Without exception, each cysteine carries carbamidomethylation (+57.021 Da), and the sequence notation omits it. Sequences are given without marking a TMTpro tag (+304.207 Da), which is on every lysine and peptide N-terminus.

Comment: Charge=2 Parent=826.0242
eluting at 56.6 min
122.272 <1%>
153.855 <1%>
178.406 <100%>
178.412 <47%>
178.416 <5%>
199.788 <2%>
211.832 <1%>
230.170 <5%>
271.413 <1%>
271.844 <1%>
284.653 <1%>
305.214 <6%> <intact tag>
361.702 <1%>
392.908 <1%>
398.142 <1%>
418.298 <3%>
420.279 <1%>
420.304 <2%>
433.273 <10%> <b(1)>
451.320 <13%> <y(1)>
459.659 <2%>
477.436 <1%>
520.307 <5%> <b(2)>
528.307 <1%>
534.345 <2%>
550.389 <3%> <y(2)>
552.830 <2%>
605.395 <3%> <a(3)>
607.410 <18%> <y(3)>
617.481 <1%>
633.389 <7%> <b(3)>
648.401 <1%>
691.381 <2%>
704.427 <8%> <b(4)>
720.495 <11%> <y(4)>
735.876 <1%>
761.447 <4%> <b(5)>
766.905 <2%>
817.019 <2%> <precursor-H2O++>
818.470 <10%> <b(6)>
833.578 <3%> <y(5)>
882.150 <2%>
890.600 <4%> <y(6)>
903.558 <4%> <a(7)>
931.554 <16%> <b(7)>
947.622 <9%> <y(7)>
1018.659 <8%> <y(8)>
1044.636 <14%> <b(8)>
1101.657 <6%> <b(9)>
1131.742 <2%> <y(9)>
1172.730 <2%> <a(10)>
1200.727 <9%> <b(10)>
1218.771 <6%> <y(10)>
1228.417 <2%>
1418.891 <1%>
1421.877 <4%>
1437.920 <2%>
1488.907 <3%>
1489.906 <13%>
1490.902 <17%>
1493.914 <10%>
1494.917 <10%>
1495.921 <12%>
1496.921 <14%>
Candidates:
1. QSLAGGIIGVK 0.99
Chemical formula: C62[13C]14H133N15[15N]4O20; Calculated mass: 1650.0325 Da; Error: +0.8 ppm; Explained intensity: 39%; Backbone bonds with an ion: 10 of 10; From protein: Heterogeneous nuclear ribonucleoprotein K (HNRNPK, P61978); Location: 153-163; Protein's organism: Homo sapiens; Neutral mass: 1650.034 Da; Specificity: one end was not made by the enzyme; Order taken from the database: none

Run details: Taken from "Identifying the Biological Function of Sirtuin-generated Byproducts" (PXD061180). organism=Homo sapiens. The study asks whether O-acetyl-ADP-ribose, a byproduct of sirtuin deacetylation, and related metabolites bind proteins. HCT116 cell lysates were treated with water or each metabolite, heated over a temperature gradient, and the soluble proteome was quantified in one TMTpro multiplex using a proteome integral solubility (PISA) assay. The runs are basic reversed-phase fractions of that single multiplex. Sample conditions: strain: HCT116; material: cell lysate; extract: soluble fraction after 48-58 °C heat gradient; multiplexed treatments: water control, O-acetyl-ADP-ribose, ADP-ribose, nicotinamide, NAD, AMP (1 mM each). The peptides result from digestion with trypsin. The spectra come from Orbitrap Fusion Lumos, and fragmentation was by HCD.